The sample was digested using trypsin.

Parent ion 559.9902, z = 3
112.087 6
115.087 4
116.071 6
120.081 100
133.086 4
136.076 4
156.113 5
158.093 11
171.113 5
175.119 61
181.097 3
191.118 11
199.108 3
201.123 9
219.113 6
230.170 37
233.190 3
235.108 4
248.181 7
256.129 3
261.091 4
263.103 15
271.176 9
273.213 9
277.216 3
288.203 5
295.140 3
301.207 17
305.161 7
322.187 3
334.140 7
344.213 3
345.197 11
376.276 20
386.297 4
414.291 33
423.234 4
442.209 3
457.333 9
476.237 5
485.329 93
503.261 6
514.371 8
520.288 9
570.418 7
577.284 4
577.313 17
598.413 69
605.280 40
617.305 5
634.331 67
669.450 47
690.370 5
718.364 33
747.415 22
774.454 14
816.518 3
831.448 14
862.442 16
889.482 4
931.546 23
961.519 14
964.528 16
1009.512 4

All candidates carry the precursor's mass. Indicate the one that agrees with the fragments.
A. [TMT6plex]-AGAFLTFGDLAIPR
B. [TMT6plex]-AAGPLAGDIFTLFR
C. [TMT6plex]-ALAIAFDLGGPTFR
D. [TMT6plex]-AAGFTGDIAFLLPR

Choose C, [TMT6plex]-ALAIAFDLGGPTFR. b and y ions with a match: 2 for A, 4 for B, 16 for C and 2 for D.

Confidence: very high
Assignments: 112.087 immonium R-NH3 | 120.081 immonium F | 158.093 y1-NH3 | 171.113 int(LG) | 175.119 y1 | 181.097 int(PT-H2O) | 191.118 int(AF-CO) | 199.108 int(PT) | 219.113 int(AF) | 230.170 tag ion | 235.108 int(FD-CO) | 256.129 int(GPT) | 263.103 int(FD) | 273.213 a1 | 301.207 b1 | 305.161 y2-NH3 | 322.187 y2 | 334.140 int(AFD) | 386.297 a2 | 414.291 b2 | 423.234 y3 | 457.333 a3 | 485.329 b3 | 503.261 y4-NH3 | 520.288 y4 | 570.418 a4 | 577.313 y5 | 598.413 b4 | 617.305 y6-NH3 | 634.331 y6 | 669.450 b5 | 747.415 y7 | 816.518 b6 | 862.442 y8 | 931.546 b7 | 1009.512 y9
Probably co-isolated: [TMT6plex]-DMEIILR, 2+, precursor 559.83. Ions: 288.203 y2 | 476.237 b2 | 514.371 y4 | 605.280 b3 | 718.364 b4 | 774.454 y6 | 831.448 b5